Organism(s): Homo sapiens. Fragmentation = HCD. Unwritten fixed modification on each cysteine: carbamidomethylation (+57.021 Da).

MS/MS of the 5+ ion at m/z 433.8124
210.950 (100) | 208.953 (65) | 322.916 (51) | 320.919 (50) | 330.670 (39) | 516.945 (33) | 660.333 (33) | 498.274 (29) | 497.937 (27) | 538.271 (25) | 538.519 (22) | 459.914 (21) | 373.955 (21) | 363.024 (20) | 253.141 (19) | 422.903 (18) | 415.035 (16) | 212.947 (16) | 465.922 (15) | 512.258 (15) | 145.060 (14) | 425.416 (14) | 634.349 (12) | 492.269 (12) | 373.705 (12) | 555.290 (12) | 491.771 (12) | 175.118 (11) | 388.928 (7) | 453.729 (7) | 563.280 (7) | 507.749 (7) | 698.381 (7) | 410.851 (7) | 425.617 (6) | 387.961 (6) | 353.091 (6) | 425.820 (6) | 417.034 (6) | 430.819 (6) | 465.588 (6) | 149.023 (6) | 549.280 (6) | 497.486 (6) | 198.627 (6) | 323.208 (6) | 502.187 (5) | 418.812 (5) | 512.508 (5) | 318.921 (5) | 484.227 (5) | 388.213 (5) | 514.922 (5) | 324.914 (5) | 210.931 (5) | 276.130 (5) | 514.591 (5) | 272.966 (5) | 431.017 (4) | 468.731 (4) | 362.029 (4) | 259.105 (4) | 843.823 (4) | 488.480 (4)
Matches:
1. SGNQDDGPQQRPPKPGGHHR [99%]
Modified residues: none
Formula: C88H137N35O30
Calculated mass: 2164.0271 Da
Precursor error: -0.7 ppm
Protein's organism: Homo sapiens
Measured neutral mass: 2164.026 Da
Residues whose order the peaks leave open: S1-G2, Q4-D5, Q10-R11, P12-K14, G16-H19
Fragment annotation:
210.950 (100) = ? | 208.953 (65) = ? | 322.916 (51) = ? | 320.919 (50) = ? | 330.670 (39) = y6++ | 516.945 (33) = y14+++ | 660.333 (33) = y6 | 498.274 (29) = y13+++ isotope | 497.937 (27) = y13+++ | 538.271 (25) = ? | 538.519 (22) = ? | 459.914 (21) = ? | 373.955 (21) = ? | 363.024 (20) = ? | 253.141 (19) = ? | 422.903 (18) = y11+++ | 415.035 (16) = ? | 212.947 (16) = ? | 465.922 (15) = ? | 512.258 (15) = ? | 145.060 (14) = b2 | 425.416 (14) = ? | 634.349 (12) = ? | 492.269 (12) = y9++ isotope | 373.705 (12) = ? | 555.290 (12) = y15+++ | 491.771 (12) = y9++ | 175.118 (11) = y1 | 388.928 (7) = ? | 453.729 (7) = ? | 563.280 (7) = y5 | 507.749 (7) = ? | 698.381 (7) = ? | 410.851 (7) = ? | 425.617 (6) = ? | 387.961 (6) = ? | 353.091 (6) = ? | 425.820 (6) = ? | 417.034 (6) = ? | 430.819 (6) = ? | 465.588 (6) = y12+++ | 149.023 (6) = ? | 549.280 (6) = ? | 497.486 (6) = ? | 198.627 (6) = ? | 323.208 (6) = internal PPK | 502.187 (5) = b5 | 418.812 (5) = ? | 512.508 (5) = ? | 318.921 (5) = ? | 484.227 (5) = ? | 388.213 (5) = ? | 514.922 (5) = ? | 324.914 (5) = ? | 210.931 (5) = ? | 276.130 (5) = ? | 514.591 (5) = ? | 272.966 (5) = ? | 431.017 (4) = ? | 468.731 (4) = ? | 362.029 (4) = ? | 259.105 (4) = b3 | 843.823 (4) = ? | 488.480 (4) = ?